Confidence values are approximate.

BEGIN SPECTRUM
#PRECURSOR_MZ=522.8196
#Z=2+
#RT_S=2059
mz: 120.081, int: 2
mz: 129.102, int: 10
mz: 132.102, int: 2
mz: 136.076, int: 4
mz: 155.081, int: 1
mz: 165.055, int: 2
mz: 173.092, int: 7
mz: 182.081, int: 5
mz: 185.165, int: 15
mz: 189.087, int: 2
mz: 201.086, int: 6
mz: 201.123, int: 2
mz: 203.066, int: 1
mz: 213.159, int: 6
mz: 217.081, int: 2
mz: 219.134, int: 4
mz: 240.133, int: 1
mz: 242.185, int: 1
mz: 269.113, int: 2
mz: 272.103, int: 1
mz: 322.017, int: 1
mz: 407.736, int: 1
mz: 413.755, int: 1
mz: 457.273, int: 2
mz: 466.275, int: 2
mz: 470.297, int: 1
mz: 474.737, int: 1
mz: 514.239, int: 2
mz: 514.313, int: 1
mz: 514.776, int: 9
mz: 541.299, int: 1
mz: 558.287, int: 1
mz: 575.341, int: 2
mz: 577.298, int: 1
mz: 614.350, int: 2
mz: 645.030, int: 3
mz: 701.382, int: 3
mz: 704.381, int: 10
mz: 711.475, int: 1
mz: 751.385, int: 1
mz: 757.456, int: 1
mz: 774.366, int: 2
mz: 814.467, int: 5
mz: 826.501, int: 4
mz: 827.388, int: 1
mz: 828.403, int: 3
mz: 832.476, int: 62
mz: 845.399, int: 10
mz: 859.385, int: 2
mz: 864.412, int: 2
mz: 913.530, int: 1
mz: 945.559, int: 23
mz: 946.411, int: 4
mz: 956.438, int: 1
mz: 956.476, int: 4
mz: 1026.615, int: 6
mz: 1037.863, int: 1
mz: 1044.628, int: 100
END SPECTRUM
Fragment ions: y1 132.102, y2 219.134, y5 575.341, y6 704.381, y7 832.476, y8 945.559, b2 213.159, b4 470.297, b6 711.475, b7 826.501, b7++ 413.755, b8 913.530, b8++ 457.273, y2-H2O 201.123, y7-H2O 814.467, y7-H2O++ 407.736, a2 185.165, parent 1044.628
Best hit: VLKEKLDSL
Estimated confidence: confident, 99%
Formula: C47H85N11O15
Calculated mass: 1043.6227 Da
Precursor mass error: +1.9 ppm
Intensity explained: 67%
Cleavages seen: 7 of 8
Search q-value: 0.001
Source protein: Diacylglycerol kinase delta (DGKD, Q16760)
Residues: 541-549
Taxon: Homo sapiens
Measured neutral mass: 1043.625 Da

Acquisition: The sample derives from Homo sapiens. Sample conditions: strain: C8166; material: T cell line cells; treatment: HIV-1 IIIB infection; extract: HLA class I-bound peptides (W6/32 immunoprecipitation). No protease step here; the peptides were measured undigested. Spectra were acquired on Orbitrap Fusion Lumos.